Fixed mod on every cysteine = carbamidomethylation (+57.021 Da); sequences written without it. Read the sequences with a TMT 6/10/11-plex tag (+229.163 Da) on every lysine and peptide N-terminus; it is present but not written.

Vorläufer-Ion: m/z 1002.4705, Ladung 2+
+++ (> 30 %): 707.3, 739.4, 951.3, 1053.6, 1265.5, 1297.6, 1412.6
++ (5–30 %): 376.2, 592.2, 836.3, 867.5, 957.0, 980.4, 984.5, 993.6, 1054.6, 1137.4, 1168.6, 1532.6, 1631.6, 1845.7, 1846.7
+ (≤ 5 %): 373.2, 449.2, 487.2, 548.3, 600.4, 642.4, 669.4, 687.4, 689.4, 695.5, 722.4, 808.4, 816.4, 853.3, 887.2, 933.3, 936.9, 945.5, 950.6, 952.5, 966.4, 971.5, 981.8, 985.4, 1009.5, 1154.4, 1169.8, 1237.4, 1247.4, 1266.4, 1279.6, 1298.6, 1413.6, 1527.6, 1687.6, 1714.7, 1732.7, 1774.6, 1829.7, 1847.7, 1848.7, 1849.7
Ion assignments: 373.2 y3 | 449.2 a2 | 592.2 b3 | 642.4 y6 | 689.4 b4-18 | 707.3 b4 | 722.4 y7-17 | 739.4 y7 | 808.4 a5 | 836.3 b5 | 867.5 y8 | 933.3 b6-18 | 951.3 b6 | 952.5 b6 isotope | 993.6 prec-18^2+ | 1053.6 y9 | 1054.6 y9 isotope | 1137.4 b7 | 1168.6 y10 | 1237.4 a8 | 1247.4 b8-18 | 1265.5 b8 | 1266.4 b8 isotope | 1279.6 y11-18 | 1297.6 y11 | 1298.6 y11 isotope | 1412.6 y12 | 1413.6 y12 isotope | 1527.6 y13 | 1532.6 b11 | 1631.6 b12 | 1687.6 y14 | 1714.7 b13-18 | 1732.7 b13 | 1829.7 b14
Candidate sequences:
  SCDDEDWQPGLVTPR [0.99]
Molecular formula: C82[13C]4H131N22[15N]O30S
Calculated mass: 2002.9257 Da
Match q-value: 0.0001
Protein match: DNA repair and recombination protein RAD54-like (RAD54L, Q92698)
Location: 19-33
Protein's organism: Homo sapiens
Neutral mass: 2002.926 Da
Order taken from the database: G10-L11

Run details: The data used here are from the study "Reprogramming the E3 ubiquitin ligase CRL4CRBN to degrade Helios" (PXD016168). Species sampled: Homo sapiens. Digestion protease: trypsin. Spectra were acquired by CID fragmentation; the instrument was Orbitrap Fusion Lumos. Fragment masses are of low resolution, good to about 0.5 m/z.